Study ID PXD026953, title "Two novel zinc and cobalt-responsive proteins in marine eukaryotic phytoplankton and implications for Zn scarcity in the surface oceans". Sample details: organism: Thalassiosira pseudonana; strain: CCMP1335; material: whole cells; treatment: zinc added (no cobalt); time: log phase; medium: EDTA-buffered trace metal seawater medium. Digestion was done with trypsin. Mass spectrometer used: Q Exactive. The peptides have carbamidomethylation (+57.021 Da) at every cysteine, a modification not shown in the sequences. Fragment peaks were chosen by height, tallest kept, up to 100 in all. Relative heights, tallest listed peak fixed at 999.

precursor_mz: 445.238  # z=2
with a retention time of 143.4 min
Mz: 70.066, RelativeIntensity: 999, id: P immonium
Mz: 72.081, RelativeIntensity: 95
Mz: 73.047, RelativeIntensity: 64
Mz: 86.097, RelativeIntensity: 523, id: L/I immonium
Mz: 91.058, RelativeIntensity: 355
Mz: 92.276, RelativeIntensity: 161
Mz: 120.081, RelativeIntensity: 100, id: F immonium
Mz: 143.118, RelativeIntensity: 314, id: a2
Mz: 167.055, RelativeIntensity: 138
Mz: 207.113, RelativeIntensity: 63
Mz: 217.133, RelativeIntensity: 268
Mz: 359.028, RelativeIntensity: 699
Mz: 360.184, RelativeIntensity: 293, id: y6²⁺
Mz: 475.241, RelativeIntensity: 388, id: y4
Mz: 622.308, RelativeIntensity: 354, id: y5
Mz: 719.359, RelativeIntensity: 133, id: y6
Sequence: GLPFGWGR (0.90)
Theoretical neutral mass: 888.4606 Da; Intensity explained: 63%; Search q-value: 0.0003; Protein: Mitochondrial carrier protein (THAPSDRAFT_21069, B8BSF4); Location: 63-70; Neutral mass: 888.461 Da